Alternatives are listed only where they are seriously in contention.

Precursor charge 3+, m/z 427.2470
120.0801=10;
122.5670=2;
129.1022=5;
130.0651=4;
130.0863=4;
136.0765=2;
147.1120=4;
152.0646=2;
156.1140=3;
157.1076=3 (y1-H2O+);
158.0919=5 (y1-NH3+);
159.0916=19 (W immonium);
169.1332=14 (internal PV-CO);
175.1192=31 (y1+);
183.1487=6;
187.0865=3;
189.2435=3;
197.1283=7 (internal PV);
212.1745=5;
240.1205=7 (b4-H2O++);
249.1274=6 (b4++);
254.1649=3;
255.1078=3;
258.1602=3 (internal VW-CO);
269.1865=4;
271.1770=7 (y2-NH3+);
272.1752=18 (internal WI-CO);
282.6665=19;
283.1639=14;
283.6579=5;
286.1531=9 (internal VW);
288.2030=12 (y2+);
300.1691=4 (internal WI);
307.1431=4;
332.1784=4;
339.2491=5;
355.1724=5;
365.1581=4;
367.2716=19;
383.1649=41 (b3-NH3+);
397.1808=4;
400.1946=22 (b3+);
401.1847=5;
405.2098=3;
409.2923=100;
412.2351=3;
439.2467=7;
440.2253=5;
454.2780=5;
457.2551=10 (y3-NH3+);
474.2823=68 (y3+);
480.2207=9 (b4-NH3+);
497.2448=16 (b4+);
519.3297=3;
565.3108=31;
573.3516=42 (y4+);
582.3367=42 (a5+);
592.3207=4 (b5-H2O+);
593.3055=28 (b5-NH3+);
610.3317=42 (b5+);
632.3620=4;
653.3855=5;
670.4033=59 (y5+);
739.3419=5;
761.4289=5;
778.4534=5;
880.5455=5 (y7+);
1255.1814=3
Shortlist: {"QDRPIPVWIR": 0.99}
Mods: none
Monoisotopic mass: 1278.7197 Da
Mass error: -0.4 ppm
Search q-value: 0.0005
Protein's organism: Homo sapiens
Order not fixed by the main ion series: Q1-R3

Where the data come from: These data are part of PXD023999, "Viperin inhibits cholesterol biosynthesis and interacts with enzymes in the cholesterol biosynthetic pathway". The material is from Homo sapiens. Experimental condition: strain: HEK293T; material: cells; genotype: 3x-FLAG-viperin overexpression; treatment: anti-FLAG pull-down; extract: anti-FLAG immunoprecipitation. Digestion enzyme: trypsin. Recorded with HCD fragmentation (instrument: Orbitrap Fusion).